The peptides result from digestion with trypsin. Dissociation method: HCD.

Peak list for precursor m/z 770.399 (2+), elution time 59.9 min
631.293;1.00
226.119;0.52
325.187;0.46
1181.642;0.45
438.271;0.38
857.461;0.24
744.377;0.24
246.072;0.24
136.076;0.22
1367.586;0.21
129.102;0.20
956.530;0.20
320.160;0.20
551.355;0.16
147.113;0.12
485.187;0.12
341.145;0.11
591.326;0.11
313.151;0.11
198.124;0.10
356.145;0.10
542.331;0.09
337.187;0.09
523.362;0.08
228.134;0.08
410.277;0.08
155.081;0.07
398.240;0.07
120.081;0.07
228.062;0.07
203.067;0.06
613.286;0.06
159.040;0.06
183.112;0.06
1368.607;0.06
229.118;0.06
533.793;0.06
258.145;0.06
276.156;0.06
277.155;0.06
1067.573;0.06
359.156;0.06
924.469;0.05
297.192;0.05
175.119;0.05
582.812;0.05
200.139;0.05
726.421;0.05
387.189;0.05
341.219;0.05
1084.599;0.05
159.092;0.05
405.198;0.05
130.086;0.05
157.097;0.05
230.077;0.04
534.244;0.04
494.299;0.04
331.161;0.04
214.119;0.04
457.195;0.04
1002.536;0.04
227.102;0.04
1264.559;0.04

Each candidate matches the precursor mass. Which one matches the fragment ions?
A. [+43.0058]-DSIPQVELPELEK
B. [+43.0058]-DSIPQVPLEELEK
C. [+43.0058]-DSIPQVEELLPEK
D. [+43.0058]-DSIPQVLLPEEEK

D
The number of matched b and y ions is 10 for A, 10 for B, 10 for C and 13 for D.

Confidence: 99%
Identified fragments: 147.113 = y1; 276.156 = y2; 405.198 = y3; 534.244 = y4; 631.293 = y5; 744.377 = y6; 857.461 = y7; 956.530 = y8; 1181.642 = y10; 591.326 = y10²⁺; 159.040 = b1; 246.072 = b2; 359.156 = b3; 129.102 = y1-H2O; 130.086 = y1-NH3; 258.145 = y2-H2O; 387.189 = y3-H2O; 613.286 = y5-H2O; 533.793 = y9-H2O²⁺; 582.812 = y10-NH3²⁺; 228.062 = b2-H2O; 341.145 = b3-H2O; 331.161 = a3; 198.124 = internal PQ-CO; 200.139 = internal QV-CO; 226.119 = internal PQ; 227.102 = internal PE; 228.134 = internal QV; 325.187 = internal PQV; 341.219 = internal QVL; 356.145 = internal PEE; 438.271 = internal IPQV; 485.187 = internal PEEE; 551.355 = internal PQVLL